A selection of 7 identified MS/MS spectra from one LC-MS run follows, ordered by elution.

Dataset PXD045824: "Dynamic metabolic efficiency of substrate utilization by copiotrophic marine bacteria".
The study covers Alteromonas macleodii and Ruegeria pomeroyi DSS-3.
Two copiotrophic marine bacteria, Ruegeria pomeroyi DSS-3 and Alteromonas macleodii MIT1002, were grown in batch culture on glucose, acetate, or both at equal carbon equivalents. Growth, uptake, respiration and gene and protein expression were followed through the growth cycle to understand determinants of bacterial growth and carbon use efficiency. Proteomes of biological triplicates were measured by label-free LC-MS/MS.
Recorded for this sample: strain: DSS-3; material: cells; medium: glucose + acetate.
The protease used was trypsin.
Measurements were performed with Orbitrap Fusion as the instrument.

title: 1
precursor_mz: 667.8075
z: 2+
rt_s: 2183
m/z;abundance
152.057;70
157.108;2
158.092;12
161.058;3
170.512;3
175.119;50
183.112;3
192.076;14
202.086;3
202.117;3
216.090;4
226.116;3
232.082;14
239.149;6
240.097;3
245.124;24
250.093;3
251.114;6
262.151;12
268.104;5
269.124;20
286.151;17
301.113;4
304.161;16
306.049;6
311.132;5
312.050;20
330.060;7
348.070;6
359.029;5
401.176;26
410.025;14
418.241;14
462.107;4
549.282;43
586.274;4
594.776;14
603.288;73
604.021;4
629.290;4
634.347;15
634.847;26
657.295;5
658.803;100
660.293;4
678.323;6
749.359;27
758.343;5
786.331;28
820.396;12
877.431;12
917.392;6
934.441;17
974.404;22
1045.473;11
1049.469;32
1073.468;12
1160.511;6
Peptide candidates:
1. ERDNAAEMGVSR | 99%
Fragment ions:
* 157.108 = y1-H2O
* 158.092 = y1-NH3
* 175.119 = y1
* 245.124 = y2-NH3
* 262.151 = y2
* 269.124 = b2-NH3
* 286.151 = b2
* 301.113 = internal DNA
* 401.176 = b3
* 418.241 = y4
* 549.282 = y5
* 594.776 = y11-NH3++
* 603.288 = y11++
* 657.295 = b6
* 658.803 = p-H2O++
* 678.323 = y6
* 749.359 = y7
* 758.343 = a7
* 786.331 = b7
* 820.396 = y8
* 934.441 = y9
* 974.404 = b9
* 1045.473 = a10
* 1049.469 = y10
* 1073.468 = b10

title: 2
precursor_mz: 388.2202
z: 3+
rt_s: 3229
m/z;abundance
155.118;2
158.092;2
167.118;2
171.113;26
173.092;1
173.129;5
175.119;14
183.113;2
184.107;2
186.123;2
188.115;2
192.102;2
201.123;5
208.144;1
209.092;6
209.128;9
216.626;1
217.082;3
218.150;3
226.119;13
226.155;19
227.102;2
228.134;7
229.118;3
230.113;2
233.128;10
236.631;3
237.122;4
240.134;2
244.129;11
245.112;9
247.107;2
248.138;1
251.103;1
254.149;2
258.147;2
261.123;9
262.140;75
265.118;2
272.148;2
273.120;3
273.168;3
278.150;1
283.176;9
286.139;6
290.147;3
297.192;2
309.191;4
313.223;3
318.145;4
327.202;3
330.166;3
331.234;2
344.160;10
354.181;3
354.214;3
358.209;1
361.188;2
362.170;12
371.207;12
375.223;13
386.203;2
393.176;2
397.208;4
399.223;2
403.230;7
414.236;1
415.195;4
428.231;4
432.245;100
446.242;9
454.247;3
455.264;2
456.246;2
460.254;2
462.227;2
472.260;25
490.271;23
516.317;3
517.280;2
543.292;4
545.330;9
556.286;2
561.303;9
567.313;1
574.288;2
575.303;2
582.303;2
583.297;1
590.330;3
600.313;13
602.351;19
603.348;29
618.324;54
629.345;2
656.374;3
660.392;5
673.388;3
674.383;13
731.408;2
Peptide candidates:
1. KPYTAGLGLDK | 99%
Fragment ions:
* 173.092 = internal TA
* 188.115 = y3++
* 201.123 = internal LD-CO
* 208.144 = b2-H2O
* 209.128 = b2-NH3
* 216.626 = y4++
* 226.155 = b2
* 228.134 = internal GLG
* 229.118 = internal LD
* 230.113 = internal TAG
* 233.128 = internal PY-CO
* 236.631 = b4-H2O++
* 237.122 = b4-NH3++
* 244.129 = y2-H2O
* 245.112 = y2-NH3
* 247.107 = internal YT-H2O
* 261.123 = internal PY
* 262.140 = y2
* 265.118 = internal YT
* 272.148 = b5-H2O++
* 273.168 = y5++
* 286.139 = internal GLD
* 344.160 = internal PYT-H2O
* 362.170 = internal PYT
* 371.207 = b3-H2O
* 375.223 = y3
* 386.203 = b8-NH3++
* 393.176 = internal YTAG
* 399.223 = internal LGLD
* 414.236 = y4-H2O
* 432.245 = y4
* 472.260 = b4-H2O
* 543.292 = b5-H2O
* 545.330 = y5
* 561.303 = b5
* 590.330 = a6
* 600.313 = b6-H2O
* 602.351 = y6
* 618.324 = b6
* 673.388 = y7
* 731.408 = b7
Looks chimeric with: VASLLDR (2+), giving b2 171.113, y1 175.119, b3 258.147, y2 290.147, y3 403.230, y4 516.317, y5 603.348, y6 674.383

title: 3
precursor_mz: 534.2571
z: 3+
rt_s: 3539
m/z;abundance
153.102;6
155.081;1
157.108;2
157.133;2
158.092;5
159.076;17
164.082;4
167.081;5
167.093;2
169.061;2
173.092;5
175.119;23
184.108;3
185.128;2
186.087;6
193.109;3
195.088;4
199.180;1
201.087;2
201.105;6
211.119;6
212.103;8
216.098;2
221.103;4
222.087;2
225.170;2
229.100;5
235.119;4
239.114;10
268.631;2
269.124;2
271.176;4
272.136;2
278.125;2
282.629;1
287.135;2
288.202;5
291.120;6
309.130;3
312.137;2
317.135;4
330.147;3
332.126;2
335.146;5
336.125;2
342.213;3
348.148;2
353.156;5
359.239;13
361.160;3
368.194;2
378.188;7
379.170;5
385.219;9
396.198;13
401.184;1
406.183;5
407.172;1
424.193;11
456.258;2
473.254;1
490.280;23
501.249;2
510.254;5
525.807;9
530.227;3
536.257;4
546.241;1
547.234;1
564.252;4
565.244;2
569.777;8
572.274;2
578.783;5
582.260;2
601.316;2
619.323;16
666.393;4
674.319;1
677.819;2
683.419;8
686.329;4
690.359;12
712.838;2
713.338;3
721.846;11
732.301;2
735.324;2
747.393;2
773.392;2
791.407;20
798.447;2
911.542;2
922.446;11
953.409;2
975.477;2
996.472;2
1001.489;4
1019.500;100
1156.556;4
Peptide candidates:
1. GTANTHPMTAEMALR | 99%
Fragment ions:
* 155.081 = internal TA-H2O
* 157.108 = y1-H2O
* 157.133 = internal AL-CO
* 158.092 = y1-NH3
* 159.076 = b2
* 173.092 = internal TA
* 175.119 = y1
* 185.128 = internal AL
* 186.087 = internal AN
* 201.087 = internal AE
* 201.105 = internal PM-CO
* 211.119 = internal TH-CO
* 212.103 = b3-H2O
* 216.098 = internal NT
* 221.103 = internal TH-H2O
* 229.100 = internal PM
* 235.119 = internal HP
* 239.114 = internal TH
* 269.124 = internal TAN-H2O
* 271.176 = y2-NH3
* 282.629 = b6-H2O++
* 287.135 = internal TAN
* 288.202 = y2
* 312.137 = internal PMT-H2O
* 330.147 = internal PMT
* 332.126 = internal AEM
* 335.146 = internal NTH-H2O
* 342.213 = y3-NH3
* 353.156 = internal NTH
* 359.239 = y3
* 401.184 = internal PMTA
* 424.193 = internal ANTH
* 473.254 = y4-NH3
* 490.280 = y4
* 501.249 = y9-H2O++
* 510.254 = y9++
* 530.227 = internal PMTAE
* 547.234 = b11-H2O++
* 564.252 = b6-H2O
* 569.777 = y10-H2O++
* 578.783 = y10++
* 582.260 = b6
* 601.316 = y5-H2O
* 619.323 = y5
* 677.819 = y12-NH3++
* 686.329 = y12++
* 690.359 = y6
* 712.838 = y13-H2O++
* 713.338 = y13-NH3++
* 721.846 = y13++
* 773.392 = y7-H2O
* 791.407 = y7
* 922.446 = y8
* 1001.489 = y9-H2O
* 1019.500 = y9
* 1156.556 = y10

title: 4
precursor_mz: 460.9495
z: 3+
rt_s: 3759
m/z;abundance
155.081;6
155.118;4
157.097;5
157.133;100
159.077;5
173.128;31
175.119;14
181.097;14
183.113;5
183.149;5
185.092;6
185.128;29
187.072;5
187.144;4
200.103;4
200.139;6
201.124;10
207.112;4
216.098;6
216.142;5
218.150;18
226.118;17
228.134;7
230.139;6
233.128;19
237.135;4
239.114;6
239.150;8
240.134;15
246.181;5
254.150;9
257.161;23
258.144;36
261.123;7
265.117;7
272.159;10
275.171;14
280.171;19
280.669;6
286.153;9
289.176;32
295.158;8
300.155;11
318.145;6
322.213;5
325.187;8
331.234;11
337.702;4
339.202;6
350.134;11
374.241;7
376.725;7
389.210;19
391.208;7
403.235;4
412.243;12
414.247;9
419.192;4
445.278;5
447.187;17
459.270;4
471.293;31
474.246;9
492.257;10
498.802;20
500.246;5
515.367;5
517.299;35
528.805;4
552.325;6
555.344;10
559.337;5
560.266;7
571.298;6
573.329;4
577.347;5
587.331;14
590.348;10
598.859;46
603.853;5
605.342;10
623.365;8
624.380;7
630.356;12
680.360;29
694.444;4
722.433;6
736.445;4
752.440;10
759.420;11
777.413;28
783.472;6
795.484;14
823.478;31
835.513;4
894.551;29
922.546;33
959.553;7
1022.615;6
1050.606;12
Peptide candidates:
1. ALSIGRPIQAVQK | 99%
Fragment ions:
* 157.133 = a2
* 185.128 = b2
* 254.150 = b3-H2O
* 257.161 = y2-H2O
* 258.144 = y2-NH3
* 272.159 = b3
* 275.171 = y2
* 339.202 = internal PIQ
* 374.241 = y3
* 414.247 = internal SIGR
* 445.278 = y4
* 498.802 = y9++
* 555.344 = y10++
* 573.329 = y5
* 590.348 = y11-NH3++
* 598.859 = y11++
* 783.472 = y7
* 922.546 = y8-NH3
Looks chimeric with: GPVHTIPYGEIAK (3+), giving b2 155.081, y2 218.150, y3 331.234, b4 391.208, b5 492.257, y5 517.299, b6 605.342, y6 680.360, y7 777.413

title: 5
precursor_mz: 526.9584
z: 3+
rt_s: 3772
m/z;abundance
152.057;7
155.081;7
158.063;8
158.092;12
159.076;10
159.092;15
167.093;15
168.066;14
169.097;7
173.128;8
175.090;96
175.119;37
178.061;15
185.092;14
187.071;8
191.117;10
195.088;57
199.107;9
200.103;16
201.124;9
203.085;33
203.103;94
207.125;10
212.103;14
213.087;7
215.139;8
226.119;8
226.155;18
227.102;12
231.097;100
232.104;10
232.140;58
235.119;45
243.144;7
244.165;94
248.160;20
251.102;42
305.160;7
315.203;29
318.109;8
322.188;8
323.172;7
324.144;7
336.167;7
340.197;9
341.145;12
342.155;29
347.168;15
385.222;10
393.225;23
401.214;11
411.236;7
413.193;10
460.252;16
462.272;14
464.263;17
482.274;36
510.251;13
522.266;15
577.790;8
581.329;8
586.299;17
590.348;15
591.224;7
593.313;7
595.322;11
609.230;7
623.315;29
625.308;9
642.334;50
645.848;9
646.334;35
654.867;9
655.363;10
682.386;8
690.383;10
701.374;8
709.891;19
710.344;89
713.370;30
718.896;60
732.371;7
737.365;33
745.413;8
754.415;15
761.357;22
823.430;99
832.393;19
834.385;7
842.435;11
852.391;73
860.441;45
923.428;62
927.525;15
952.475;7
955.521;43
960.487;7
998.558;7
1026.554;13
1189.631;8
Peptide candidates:
1. AAGAEIRDISLPHTK | 90%
Fragment ions:
* 200.103 = b3
* 248.160 = y2
* 385.222 = y3
* 464.263 = y4-H2O
* 482.274 = y4
* 590.348 = y10++
* 654.867 = y11++
* 655.363 = y11++ 13C
* 682.386 = y6
* 690.383 = y12++
* 709.891 = y13-H2O++
* 718.896 = y13++
* 745.413 = y14-H2O++
* 754.415 = y14++
Looks chimeric with: TELSTEAFR (2+), giving y1 175.119, b2 231.097, y2 322.188, y3 393.225, y4 522.266, y5 623.315, y6 710.344, y7 823.430, y8 952.475

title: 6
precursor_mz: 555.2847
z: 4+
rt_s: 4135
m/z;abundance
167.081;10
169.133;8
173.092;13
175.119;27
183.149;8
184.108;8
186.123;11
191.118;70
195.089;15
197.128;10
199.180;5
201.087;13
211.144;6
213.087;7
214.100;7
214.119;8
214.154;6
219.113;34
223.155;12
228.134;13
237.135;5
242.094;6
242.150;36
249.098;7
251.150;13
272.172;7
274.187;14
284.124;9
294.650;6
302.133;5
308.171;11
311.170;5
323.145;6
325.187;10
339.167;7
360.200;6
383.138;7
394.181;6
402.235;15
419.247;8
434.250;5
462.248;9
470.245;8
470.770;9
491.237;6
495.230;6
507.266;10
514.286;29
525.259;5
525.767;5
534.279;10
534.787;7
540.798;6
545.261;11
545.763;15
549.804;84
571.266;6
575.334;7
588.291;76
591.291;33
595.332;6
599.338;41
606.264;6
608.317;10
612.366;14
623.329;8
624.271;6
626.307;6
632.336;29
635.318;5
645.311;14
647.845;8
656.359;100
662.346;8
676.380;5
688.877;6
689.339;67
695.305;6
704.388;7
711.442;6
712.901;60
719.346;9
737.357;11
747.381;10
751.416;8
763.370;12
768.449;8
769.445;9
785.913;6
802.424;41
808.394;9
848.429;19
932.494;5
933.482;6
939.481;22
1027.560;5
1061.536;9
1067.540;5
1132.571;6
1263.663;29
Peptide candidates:
1. FAETAQGHIPVQHLTPMGQR | 99%
Fragment ions:
* 175.119 = y1
* 191.118 = a2
* 219.113 = b2
* 284.124 = internal AET-H2O
* 294.650 = y5++
* 302.133 = internal AET
* 308.171 = internal GHI
* 323.145 = internal QGH
* 325.187 = internal PVQ
* 360.200 = y3
* 394.181 = internal AQGH
* 462.248 = internal PVQH
* 470.245 = y8++
* 491.237 = y4
* 534.279 = y9++
* 571.266 = y5-NH3
* 575.334 = internal PVQHL
* 588.291 = y5
* 623.329 = y11-H2O++
* 632.336 = y11++
* 676.380 = internal PVQHLT
* 688.877 = y12++
* 689.339 = y6
* 785.913 = y14++
* 802.424 = y7
* 939.481 = y8
* 1067.540 = y9
* 1263.663 = y11

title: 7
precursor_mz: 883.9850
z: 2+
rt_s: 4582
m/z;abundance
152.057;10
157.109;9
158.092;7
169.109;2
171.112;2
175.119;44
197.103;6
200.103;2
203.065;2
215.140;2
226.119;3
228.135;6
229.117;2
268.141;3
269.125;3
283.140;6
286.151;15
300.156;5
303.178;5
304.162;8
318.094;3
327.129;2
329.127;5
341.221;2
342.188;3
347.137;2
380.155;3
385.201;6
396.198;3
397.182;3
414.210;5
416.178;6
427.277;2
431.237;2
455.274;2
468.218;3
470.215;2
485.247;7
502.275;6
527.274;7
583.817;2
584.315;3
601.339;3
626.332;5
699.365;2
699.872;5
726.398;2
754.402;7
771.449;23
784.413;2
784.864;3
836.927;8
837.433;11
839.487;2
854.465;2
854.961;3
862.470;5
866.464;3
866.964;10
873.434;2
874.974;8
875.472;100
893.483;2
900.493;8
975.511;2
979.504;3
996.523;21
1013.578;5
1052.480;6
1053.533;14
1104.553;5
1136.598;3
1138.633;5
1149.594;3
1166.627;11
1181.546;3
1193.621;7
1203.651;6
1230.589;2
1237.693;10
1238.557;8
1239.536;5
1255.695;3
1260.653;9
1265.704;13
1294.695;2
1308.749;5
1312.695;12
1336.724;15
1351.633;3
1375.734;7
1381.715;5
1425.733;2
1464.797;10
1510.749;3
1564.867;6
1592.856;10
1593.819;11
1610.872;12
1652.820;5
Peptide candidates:
1. RGQIGNQIEGIVAQQR | 99%
Fragment ions:
* 157.109 = y1-H2O
* 158.092 = y1-NH3
* 171.112 = internal IG
* 175.119 = y1
* 197.103 = b2-NH3
* 200.103 = internal AQ
* 286.151 = y2-NH3
* 300.156 = internal IEG
* 303.178 = y2
* 341.221 = internal GIVA
* 342.188 = b3
* 414.210 = y3-NH3
* 427.277 = a4
* 431.237 = y3
* 455.274 = b4
* 485.247 = y4-NH3
* 502.275 = y4
* 527.274 = b10++
* 583.817 = b11++
* 584.315 = y5-NH3
* 601.339 = y5
* 626.332 = b6
* 726.398 = a7
* 754.402 = b7
* 771.449 = y7
* 874.974 = p-H2O++
* 875.472 = p-NH3++
* 900.493 = y8
* 979.504 = b9-NH3
* 996.523 = b9
* 1013.578 = y9
* 1053.533 = b10
* 1138.633 = a11
* 1149.594 = b11-NH3
* 1166.627 = b11
* 1255.695 = y11
* 1265.704 = b12
* 1294.695 = y12-H2O
* 1308.749 = a13
* 1312.695 = y12
* 1336.724 = b13
* 1464.797 = b14
* 1564.867 = a15
* 1592.856 = b15
* 1593.819 = y15-NH3
* 1610.872 = y15